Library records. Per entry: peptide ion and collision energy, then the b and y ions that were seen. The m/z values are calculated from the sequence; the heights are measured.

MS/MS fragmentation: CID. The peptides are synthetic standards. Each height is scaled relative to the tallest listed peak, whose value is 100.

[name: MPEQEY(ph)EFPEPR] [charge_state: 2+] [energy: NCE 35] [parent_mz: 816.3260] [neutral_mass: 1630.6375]
#Product m/z  RelativeIntensity  annotation
272.172  57  y2+
358.143  14  b3+
401.214  5  y3+
486.202  8  b4+
498.267  94  y4+
573.729  2  y8++
615.244  11  b5+
637.758  3  y9++
645.336  65  y5+
702.279  3  y10++
750.806  100  y11++
774.378  21  y6+
858.274  6  b6+
987.317  22  b7+
1017.408  37  y7+
1134.385  26  b8+
1146.450  20  y8+
1231.438  2  b9+
1360.480  28  b10+
1403.552  3  y10+
1500.604  3  y11+

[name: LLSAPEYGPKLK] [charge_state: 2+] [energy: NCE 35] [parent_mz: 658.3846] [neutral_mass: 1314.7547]
#Product m/z  RelativeIntensity  annotation
227.175  11  b2+
260.197  2  y2+
314.207  7  b3+
385.245  4  b4+
466.266  27  y8++
485.345  5  y4+
501.785  9  y9++
542.366  8  y5+
545.301  65  y10++
601.843  16  y11++
611.340  4  b6+
705.429  16  y6+
774.403  1  b7+
831.425  2  b8+
834.472  3  y7+
931.525  100  y8+
1002.562  12  y9+
1056.572  2  b10+
1089.594  50  y10+
1169.656  6  b11+

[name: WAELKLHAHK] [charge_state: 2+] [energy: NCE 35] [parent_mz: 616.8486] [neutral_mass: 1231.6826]
#Product m/z  RelativeIntensity  annotation
258.124  22  b2+
284.172  17  y2+
355.209  22  y3+
367.227  11  y6++
371.218  6  b6++
387.166  44  b3+
423.769  11  y7++
475.266  6  b8++
488.290  50  y8++
492.268  33  y4+
500.250  33  b4+
523.809  28  y9++
543.796  100  b9++
605.352  67  y5+
628.345  11  b5+
733.447  56  y6+
741.429  22  b6+
846.531  44  y7+
878.488  33  b7+
949.525  44  b8+
975.573  28  y8+
1086.584  56  b9+

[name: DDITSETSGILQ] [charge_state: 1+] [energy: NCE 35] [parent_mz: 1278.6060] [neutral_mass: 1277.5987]
#Product m/z  RelativeIntensity  annotation
618.346  3  y6+
661.268  2  b6+
762.315  5  b7+
834.420  2  y8+
849.347  5  b8+
906.369  14  b9+
935.468  2  y9+
1019.453  100  b10+
1132.537  72  b11+

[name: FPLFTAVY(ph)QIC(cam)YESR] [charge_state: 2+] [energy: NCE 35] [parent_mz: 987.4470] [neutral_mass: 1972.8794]
#Product m/z  RelativeIntensity  annotation
358.213  13  b3+
391.194  8  y3+
478.219  3  y7++
505.281  10  b4+
554.257  21  y4+
606.329  9  b5+
649.268  6  y9++
677.366  14  b6+
684.786  3  y10++
714.288  62  y5+
735.310  4  y11++
776.434  15  b7+
808.844  10  y12++
827.372  29  y6+
865.386  6  y13++
913.913  25  y14++
955.430  35  y7+
1019.464  8  b8+
1147.522  10  b9+
1198.460  100  y8+
1260.606  17  b10+
1297.528  70  y9+
1368.565  77  y10+
1420.637  8  b11+
1469.613  70  y11+
1583.700  5  b12+
1616.682  27  y12+
1712.743  6  b13+
1729.766  9  y13+

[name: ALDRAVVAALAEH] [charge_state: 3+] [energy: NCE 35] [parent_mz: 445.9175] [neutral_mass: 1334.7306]
#Product m/z  RelativeIntensity  annotation
143.063  3  y2++
156.077  3  y1+
185.128  4  b2+
235.124  6  y4++
270.642  9  y5++
285.119  8  y2+
300.155  20  b3+
306.161  36  y6++
313.685  20  b6++
355.695  1  y7++
356.156  100  y3+
363.219  49  b7++
398.737  50  b8++
434.256  60  b9++
456.257  2  b4+
469.241  71  y4+
490.798  59  b10++
518.799  1  y10++
526.317  24  b11++
527.294  5  b5+
540.278  58  y5+
576.312  23  y11++
590.838  3  b12++
611.315  47  y6+
626.362  30  b6+
632.854  1  y12++
710.383  12  y7+
725.430  27  b7+
796.468  10  b8+
867.505  12  b9+